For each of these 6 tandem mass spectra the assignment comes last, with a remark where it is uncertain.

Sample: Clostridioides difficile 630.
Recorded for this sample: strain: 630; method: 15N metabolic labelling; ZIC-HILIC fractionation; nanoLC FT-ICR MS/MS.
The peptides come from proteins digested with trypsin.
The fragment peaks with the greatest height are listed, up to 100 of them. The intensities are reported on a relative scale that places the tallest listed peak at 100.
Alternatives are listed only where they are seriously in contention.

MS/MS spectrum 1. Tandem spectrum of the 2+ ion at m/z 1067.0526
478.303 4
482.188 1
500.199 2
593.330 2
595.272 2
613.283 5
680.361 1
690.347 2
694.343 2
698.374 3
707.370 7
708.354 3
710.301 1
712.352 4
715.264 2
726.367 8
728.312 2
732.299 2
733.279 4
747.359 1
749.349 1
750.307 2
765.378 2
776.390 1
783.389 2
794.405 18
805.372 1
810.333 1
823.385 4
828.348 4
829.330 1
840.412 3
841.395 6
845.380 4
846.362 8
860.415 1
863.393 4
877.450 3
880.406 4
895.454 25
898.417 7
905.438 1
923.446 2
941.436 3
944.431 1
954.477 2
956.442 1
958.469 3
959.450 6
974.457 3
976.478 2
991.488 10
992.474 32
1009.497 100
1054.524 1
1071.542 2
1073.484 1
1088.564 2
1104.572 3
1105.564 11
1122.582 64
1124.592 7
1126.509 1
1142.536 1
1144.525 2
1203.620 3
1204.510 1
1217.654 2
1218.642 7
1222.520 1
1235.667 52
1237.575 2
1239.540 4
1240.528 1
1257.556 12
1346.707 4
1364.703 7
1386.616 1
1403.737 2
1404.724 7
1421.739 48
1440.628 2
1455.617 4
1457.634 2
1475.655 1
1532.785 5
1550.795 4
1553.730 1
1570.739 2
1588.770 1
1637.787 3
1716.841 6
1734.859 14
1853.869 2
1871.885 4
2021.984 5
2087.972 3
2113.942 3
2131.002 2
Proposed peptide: GLLDPSEGELINTSNDFAIK
Confidence: 0.70
Other candidates: GLLDPSEGELINTSNDFALK - 0.15
Peaks accounted for, assuming the first: y9 = 1009.497; y10 = 1122.582; y11 = 1235.667; y13 = 1421.739; y9-NH3 = 992.474; y8 = 895.454; y7 = 794.405; y16 = 1734.859; y10-NH3 = 1105.564; y9-H2O = 991.488; y6 = 707.370; b11 = 1124.592; b9 = 898.417; y12 = 1364.703; y11-NH3 = 1218.642; y16-H2O = 1716.841; int. PSEGEL = 613.283; y4 = 478.303; y12-H2O = 1346.707; b9-H2O = 880.406; b7 = 712.352; y10-H2O = 1104.572; y8-H2O = 877.450; y6-NH3 = 690.347; y11-H2O = 1217.654; b7-H2O = 694.343; int. PSEGE = 500.199; y5 = 593.330; y7-H2O = 776.390

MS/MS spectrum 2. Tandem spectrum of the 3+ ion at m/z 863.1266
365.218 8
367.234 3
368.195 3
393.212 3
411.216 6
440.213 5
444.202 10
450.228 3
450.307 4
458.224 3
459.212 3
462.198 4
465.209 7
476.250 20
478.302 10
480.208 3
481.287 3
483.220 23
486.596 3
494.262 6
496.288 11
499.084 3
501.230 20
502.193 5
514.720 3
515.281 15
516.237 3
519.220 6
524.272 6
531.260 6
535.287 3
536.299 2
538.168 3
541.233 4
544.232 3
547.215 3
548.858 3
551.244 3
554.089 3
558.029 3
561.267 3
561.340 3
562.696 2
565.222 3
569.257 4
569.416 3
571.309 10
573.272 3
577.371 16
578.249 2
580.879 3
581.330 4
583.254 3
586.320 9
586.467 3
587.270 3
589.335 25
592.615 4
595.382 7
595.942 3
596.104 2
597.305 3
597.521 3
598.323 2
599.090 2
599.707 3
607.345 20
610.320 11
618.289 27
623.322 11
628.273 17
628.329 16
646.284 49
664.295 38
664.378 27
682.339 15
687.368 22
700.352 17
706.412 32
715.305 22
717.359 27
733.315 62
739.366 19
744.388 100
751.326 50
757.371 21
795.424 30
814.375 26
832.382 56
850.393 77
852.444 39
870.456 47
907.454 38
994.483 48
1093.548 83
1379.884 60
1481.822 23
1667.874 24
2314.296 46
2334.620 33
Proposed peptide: EKAEELGIEPLATIVSYGTAGVDPK
Confidence: 0.99
Other candidates: none in contention
Theoretical neutral mass: 2586.3429 Da; Order taken from the database: E1-E4, E9-I14, G21-K25
Peaks accounted for: y8 = 744.388; y11 = 1093.548; y10 = 994.483; b8 = 870.456; b8-H2O = 852.444; y9 = 907.454; y7 = 687.368; b7 = 757.371; b7-H2O = 739.366; b6 = 700.352; y5 = 515.281; b6-H2O = 682.339; y6 = 586.320; int. PLATIV = 595.382; b4-H2O = 440.213; b5-H2O = 569.257; b5 = 587.270; b4 = 458.224

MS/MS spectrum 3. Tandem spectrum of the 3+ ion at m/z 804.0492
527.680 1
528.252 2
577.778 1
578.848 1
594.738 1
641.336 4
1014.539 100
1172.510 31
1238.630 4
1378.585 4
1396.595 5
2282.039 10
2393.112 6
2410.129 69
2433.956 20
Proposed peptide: KGGAYSWGSYDSHPYILMSYK
Confidence: 0.90
Other candidates: none in contention
Theoretical neutral mass: 2409.1100 Da; Order taken from the database: G2-D11, S12-H13, P14-I16, M18-K21
Peaks accounted for: y8 = 1014.539; parent = 2410.129; b11 = 1172.510; y20 = 2282.039; b13 = 1396.595; y5 = 641.336; y10 = 1238.630; b13-H2O = 1378.585; y4 = 528.252

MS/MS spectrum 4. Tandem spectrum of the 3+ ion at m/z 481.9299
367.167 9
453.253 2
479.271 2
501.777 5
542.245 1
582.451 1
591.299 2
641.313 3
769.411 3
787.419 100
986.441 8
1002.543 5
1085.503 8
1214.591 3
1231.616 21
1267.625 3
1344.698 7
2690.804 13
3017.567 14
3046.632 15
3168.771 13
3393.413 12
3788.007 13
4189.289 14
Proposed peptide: VINDSKPVTDEVK
Confidence: 0.90
Other candidates: none in contention
Theoretical neutral mass: 1442.7617 Da; Order taken from the database: N3-D4, S5-K6, P7-V8, T9-K13
Peaks accounted for: y7 = 787.419; y11 = 1231.616; y12 = 1344.698; y9 = 1002.543; y9^2+ = 501.777; y7-H2O = 769.411; int. PVTDEV = 641.313; y11-NH3 = 1214.591; y5 = 591.299; int. PVTDE = 542.245

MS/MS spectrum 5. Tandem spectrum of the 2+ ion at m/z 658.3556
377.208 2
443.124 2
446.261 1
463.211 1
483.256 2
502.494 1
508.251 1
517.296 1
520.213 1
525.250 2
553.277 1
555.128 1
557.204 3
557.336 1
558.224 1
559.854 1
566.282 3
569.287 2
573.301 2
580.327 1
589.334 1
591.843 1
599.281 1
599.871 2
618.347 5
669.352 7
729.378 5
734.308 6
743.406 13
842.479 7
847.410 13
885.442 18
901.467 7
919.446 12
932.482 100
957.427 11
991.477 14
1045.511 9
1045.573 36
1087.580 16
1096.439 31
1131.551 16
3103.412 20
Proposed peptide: GNVIWQTAELGK
Confidence: 0.90
Other candidates: none in contention
Theoretical neutral mass: 1314.6932 Da; Order taken from the database: G1-V3, W5-Q6, E9-K12
Peaks accounted for: y8 = 932.482; y9 = 1045.573; y6 = 618.347; y7-NH3 = 729.378; y5 = 517.296; b5-NH3 = 553.277; y4 = 446.261

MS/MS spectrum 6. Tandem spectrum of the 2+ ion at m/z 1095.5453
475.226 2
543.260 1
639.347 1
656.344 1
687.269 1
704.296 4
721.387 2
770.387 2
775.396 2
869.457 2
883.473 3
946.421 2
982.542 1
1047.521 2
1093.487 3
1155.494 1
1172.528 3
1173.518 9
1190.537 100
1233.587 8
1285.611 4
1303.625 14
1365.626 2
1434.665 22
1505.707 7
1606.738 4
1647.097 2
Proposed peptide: QVVSVATAMIPFLENDDANR
Confidence: 0.90
Other candidates: none in contention
Theoretical neutral mass: 2189.0787 Da; Order taken from the database: Q1-A6, L13-E14, N15-D16, D17-R20
Peaks accounted for: y10 = 1190.537; y12 = 1434.665; y11 = 1303.625; y10-NH3 = 1173.518; y13 = 1505.707; y6 = 704.296; y14 = 1606.738; y11-H2O = 1285.611; y9 = 1093.487; y10-H2O = 1172.528; y4 = 475.226; y8 = 946.421; b9-H2O = 869.457; b10-H2O = 982.542; y6-NH3 = 687.269